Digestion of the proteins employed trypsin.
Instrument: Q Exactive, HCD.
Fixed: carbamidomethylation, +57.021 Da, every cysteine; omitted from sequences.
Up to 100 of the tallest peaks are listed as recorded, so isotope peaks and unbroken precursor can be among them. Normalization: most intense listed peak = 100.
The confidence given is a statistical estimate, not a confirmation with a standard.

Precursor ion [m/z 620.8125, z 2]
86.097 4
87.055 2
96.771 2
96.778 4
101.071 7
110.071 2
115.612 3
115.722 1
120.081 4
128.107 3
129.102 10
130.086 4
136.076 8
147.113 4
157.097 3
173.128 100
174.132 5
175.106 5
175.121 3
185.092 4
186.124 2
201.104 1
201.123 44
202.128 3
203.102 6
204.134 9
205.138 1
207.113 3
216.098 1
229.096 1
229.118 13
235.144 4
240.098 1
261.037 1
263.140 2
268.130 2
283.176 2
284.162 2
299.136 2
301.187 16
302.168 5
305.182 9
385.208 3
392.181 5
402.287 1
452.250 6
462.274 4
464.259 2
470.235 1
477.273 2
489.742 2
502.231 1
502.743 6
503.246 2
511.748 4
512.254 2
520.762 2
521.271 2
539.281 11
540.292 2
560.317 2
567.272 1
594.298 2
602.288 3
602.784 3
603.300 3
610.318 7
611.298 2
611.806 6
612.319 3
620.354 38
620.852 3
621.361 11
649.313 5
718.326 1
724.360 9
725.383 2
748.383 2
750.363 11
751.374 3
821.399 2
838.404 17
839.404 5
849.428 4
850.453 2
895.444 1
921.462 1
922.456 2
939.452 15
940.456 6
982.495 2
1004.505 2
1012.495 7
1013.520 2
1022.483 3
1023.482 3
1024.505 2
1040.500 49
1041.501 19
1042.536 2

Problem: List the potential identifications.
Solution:
1. TVTTNNASFTGK | 99%

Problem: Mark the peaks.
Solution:
87.055  Imm-N
120.081  Imm-F
129.102  y1-H2O
130.086  y1-NH3
147.113  y1
173.128  a2
174.132  a2 isotope
175.106  TT-CO internal
185.092  TT-H2O internal
186.124  y2-H2O
201.123  b2
202.128  b2 isotope
203.102  TT internal
204.134  y2
205.138  y2 isotope
216.098  TN internal
284.162  b3-H2O
302.168  b3
305.182  y3
385.208  b4-H2O
452.250  y4
511.748  y10-H2O++
512.254  y10-H2O++ isotope
521.271  y5-H2O
539.281  y5
610.318  y6
611.806  parent-H2O++
724.360  y7
838.404  y8
839.404  y8 isotope
939.452  y9
940.456  y9 isotope
1022.483  y10-H2O
1023.482  y10-H2O isotope
1040.500  y10
1041.501  y10 isotope

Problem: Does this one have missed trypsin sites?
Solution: No missed cleavages.

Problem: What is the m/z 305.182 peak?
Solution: At m/z 305.182: y3, corresponding to the last 3 residues (TGK), charge 1+.

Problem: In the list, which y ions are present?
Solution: y1, y2, y3, y4, y5, y6, y7, y8, y9 and y10.